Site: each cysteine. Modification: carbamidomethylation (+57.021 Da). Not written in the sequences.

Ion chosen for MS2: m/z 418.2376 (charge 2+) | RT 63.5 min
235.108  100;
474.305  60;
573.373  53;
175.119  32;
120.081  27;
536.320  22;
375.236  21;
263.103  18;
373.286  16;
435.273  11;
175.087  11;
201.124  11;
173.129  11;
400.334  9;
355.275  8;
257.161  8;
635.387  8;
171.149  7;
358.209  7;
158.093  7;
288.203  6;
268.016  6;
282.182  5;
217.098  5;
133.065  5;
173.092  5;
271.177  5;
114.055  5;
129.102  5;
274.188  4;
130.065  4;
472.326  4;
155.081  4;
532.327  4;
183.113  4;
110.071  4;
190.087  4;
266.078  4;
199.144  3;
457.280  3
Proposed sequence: DFVVTVR
How sure: high
Not ruled out: none
Mods: none; Molecular formula: C38H62N10O11; Error: +0.8 ppm; Matched intensity: 70%; Backbone bonds with an ion: 5 of 6; Protein's organism: Mycobacterium tuberculosis; Measured neutral mass: 834.461 Da
Labelled peaks: 120.081 imm(F), 158.093 y1-NH3, 171.149 internal-VV-CO, 173.129 internal-VT-CO, 175.119 y1, 183.113 internal-VT-H2O, 199.144 internal-VV, 201.124 internal-VT, 235.108 a2, 257.161 y2-NH3, 263.103 b2, 274.188 y2, 358.209 y3-NH3, 375.236 y3, 457.280 y4-NH3, 474.305 y4, 573.373 y5

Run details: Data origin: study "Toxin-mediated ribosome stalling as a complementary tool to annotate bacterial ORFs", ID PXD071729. The sample derives from Mycobacterium tuberculosis H37Rv. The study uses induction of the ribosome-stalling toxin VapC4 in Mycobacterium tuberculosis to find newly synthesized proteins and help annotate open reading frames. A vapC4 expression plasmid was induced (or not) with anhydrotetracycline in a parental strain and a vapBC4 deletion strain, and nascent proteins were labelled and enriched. For digestion, trypsin was used. What were the spectra measured on? Orbitrap Eclipse.